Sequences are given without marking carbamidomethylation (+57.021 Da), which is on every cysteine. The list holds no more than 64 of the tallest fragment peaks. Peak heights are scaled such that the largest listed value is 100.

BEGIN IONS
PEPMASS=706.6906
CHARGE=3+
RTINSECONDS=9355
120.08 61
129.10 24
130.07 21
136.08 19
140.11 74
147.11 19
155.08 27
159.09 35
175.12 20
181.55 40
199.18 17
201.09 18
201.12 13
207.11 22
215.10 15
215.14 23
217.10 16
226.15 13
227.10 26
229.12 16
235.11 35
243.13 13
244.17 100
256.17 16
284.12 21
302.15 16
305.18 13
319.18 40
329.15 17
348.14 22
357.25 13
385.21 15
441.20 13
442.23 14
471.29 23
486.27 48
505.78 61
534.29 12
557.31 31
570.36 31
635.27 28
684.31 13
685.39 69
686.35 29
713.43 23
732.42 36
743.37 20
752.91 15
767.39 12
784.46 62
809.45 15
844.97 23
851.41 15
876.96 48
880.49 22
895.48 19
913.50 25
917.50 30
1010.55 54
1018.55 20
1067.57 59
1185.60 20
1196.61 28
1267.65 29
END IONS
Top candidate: FSMPGFK(prop)AEGPEVDVNLPK, probability 0.90
Modifications: propionylation on K7
Molecular formula: C97H148N22O29S
Mass error: -0.2 ppm
Explained intensity: 67%
Precursor neutral mass: 2117.050 Da
Explained peaks: 120.08 = immonium F, 129.10 = y1-18, 147.11 = y1, 155.08 = internal-PG, 201.09 = internal-AE, 201.12 = internal-EV-28, 207.11 = a2, 215.10 = internal-VD, 217.10 = b2-18, 226.15 = y2-18, 227.10 = internal-PE, 229.12 = internal-EV, 235.11 = b2, 244.17 = y2, 256.17 = internal-K(prop)A, 284.12 = internal-EGP, 302.15 = internal-PGF, 329.15 = internal-DVN, 348.14 = b3-18, 357.25 = y3, 385.21 = internal-K(prop)AE, 441.20 = internal-PEVD, 442.23 = internal-K(prop)AEG, 471.29 = y4, 486.27 = internal-PGFK(prop), 505.78 = y9^2+, 534.29 = y10^2+, 557.31 = internal-PGFK(prop)A, 570.36 = y5, 685.39 = y6, 686.35 = internal-PGFK(prop)AE, 784.46 = y7, 851.41 = b7, 876.96 = y16^2+, 895.48 = y8-18, 913.50 = y8, 1010.55 = y9, 1067.57 = y10, 1196.61 = y11, 1267.65 = y12

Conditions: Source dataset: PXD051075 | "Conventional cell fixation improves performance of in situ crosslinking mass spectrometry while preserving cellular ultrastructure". Species in the dataset: Escherichia coli and Homo sapiens. The peptides result from digestion with trypsin. The instrument was Orbitrap Eclipse, and the fragmentation method was HCD.